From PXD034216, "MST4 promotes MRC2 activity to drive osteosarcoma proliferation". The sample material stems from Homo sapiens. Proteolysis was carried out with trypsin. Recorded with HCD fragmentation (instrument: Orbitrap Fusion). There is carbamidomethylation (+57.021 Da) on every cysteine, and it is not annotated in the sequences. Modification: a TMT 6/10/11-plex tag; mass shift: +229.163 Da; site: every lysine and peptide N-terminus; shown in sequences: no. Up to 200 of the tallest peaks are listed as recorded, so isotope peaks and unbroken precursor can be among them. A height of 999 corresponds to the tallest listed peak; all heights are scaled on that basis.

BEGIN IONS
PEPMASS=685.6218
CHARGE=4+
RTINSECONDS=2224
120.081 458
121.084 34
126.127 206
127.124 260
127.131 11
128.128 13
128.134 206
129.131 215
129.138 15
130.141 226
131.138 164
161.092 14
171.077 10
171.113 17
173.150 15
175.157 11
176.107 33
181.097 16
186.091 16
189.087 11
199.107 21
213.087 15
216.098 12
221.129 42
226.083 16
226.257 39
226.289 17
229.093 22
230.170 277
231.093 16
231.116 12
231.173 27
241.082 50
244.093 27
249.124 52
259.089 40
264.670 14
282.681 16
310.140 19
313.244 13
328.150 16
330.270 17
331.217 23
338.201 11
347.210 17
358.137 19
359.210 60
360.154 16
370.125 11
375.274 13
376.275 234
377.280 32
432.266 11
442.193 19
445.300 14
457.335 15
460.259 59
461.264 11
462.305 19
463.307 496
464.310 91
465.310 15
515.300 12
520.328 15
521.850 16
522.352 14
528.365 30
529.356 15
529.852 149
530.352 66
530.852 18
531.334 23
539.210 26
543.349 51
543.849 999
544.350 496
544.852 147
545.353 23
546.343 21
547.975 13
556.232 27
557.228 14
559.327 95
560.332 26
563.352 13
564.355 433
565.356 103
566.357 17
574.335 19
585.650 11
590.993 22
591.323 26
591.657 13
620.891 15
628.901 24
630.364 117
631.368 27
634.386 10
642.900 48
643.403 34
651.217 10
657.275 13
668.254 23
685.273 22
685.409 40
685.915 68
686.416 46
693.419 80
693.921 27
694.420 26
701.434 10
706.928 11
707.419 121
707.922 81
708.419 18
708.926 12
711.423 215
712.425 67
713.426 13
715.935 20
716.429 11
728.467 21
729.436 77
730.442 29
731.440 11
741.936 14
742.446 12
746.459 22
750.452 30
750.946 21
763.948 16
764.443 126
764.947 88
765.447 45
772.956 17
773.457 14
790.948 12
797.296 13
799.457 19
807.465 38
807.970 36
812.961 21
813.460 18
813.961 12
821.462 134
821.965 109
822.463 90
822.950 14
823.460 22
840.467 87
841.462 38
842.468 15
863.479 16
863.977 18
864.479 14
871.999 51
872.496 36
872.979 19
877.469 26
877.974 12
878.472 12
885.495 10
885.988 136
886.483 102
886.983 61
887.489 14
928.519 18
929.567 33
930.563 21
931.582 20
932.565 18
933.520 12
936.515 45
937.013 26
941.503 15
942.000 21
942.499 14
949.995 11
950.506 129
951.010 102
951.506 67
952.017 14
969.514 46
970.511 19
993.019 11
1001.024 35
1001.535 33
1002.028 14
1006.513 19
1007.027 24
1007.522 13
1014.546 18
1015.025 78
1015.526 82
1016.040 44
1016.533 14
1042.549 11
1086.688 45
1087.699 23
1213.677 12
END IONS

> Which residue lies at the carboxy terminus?
Lysine (K)

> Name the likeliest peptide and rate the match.
ETVAVKPTENNEEEFTSK, secure

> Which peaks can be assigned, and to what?
F immonium = 120.081, F immonium 13C = 121.084, reporter = 126.127, reporter = 127.124, reporter = 127.131, reporter = 128.128, reporter = 128.134, reporter = 129.131, reporter = 129.138, reporter = 130.141, reporter = 131.138, internal TS-28 = 161.092, internal TS-18 = 171.077, internal VA = 171.113, internal PT-18 = 181.097, internal TS = 189.087, internal PT = 199.107, internal EN-28 = 216.098, internal FT-28 = 221.129, internal EN-18 = 226.083, internal NN = 229.093, whole tag = 230.170, whole tag 13C = 231.173, internal EN = 244.093, internal FT = 249.124, y3^2 = 282.681, internal PTE-18 = 310.140, internal PTE = 328.150, a1 = 331.217, y4-18^2 = 347.210, internal ENN = 358.137, b1 = 359.210, y1 = 376.275, y1 13C = 377.280, a2 = 432.266, internal PTEN = 442.193, y2-18 = 445.300, internal VK = 457.335, b2 = 460.259, b2 13C = 461.264, y2 = 463.307, y2 13C = 464.310, y2 13C2 = 465.310, a3 = 531.334, b6^2 = 543.849, b6^2 13C = 544.350, b6^2 13C2 = 544.852, b6^2 13C3 = 545.353, y3-18 = 546.343, internal PTENN = 556.232, b3 = 559.327, b3 13C = 560.332, y3 = 564.355, y3 13C = 565.356, y3 13C2 = 566.357, b4 = 630.364, b4 13C = 631.368, b8-17^2 = 634.386, b8^2 = 642.900, b8^2 13C = 643.403, internal PTENNE = 685.273, internal KPTE = 685.409, y4-18 = 693.419, y4-18 13C = 694.420, a5 = 701.434, b9^2 = 707.419, b9^2 13C = 707.922, b9^2 13C2 = 708.419, b9^2 13C3 = 708.926, y4 = 711.423, y4 13C = 712.425, y4 13C2 = 713.426, b5 = 729.436, b5 13C = 730.442, b5 13C2 = 731.440, b10^2 = 764.443, b10^2 13C = 764.947, b10^2 13C2 = 765.447, b11^2 = 821.462, b11^2 13C = 821.965, b11^2 13C2 = 822.463, y5 = 840.467, b12-17^2 = 877.469, b12-17^2 13C = 877.974, b12-17^2 13C2 = 878.472, b12^2 = 885.988, b12^2 13C = 886.483, b12^2 13C2 = 886.983, b12^2 13C3 = 887.489, b13-18^2 = 941.503, b13-17^2 = 942.000, b13-17^2 13C = 942.499, b13^2 = 950.506, b13^2 13C = 951.010, b13^2 13C2 = 951.506, y6 = 969.514, y6 13C = 970.511, b14-17^2 = 1006.513, b14^2 = 1015.025, b14^2 13C = 1015.526, b6 = 1086.688, b6 13C = 1087.699

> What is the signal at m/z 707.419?
m/z 707.419 is assigned as b9^2, that is, the first 9 residues (ETVAVKPTE), charge 2+.

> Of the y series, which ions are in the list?
y1, y2, y3, y4, y5 and y6.

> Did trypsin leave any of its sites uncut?
Count: 0.